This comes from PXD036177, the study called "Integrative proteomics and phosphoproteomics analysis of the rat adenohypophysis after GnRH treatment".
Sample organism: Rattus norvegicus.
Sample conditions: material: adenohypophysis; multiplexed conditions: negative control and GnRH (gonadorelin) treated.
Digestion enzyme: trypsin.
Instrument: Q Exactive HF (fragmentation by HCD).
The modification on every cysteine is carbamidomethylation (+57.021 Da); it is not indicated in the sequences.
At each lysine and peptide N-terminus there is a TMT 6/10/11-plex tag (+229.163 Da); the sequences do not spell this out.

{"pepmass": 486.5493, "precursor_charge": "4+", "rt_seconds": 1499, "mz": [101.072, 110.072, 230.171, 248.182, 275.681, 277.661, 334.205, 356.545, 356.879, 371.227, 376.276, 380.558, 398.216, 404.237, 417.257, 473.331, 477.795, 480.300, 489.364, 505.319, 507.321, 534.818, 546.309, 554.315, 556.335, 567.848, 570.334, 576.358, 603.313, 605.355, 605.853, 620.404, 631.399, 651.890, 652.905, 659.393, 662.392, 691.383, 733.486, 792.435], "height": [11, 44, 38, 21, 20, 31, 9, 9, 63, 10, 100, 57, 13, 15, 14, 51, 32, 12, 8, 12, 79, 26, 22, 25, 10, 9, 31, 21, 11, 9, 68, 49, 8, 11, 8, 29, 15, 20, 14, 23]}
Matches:
  KETHNAAIIMK, very strong, 99%
PTMs: only the fixed ones; Formula: C78[13C]12H154N19[15N]3O22S; Error: +2.0 ppm; Explained intensity: 61%; Protein: Glia maturation factor beta (Gmfb, Q63228); Protein's organism: Rattus norvegicus; Observed mass: 1942.168 Da
Explained peaks:
376.276	y1
507.321	y2
620.404	y3
733.486	y4
477.795	b4²⁺
534.818	b5²⁺
356.879	b5³⁺
570.334	b6²⁺
380.558	b6³⁺
605.853	b7²⁺
404.237	b7³⁺
662.392	b8²⁺
605.355	y9-H2O²⁺
110.072	Imm-H
230.171	cleaved tag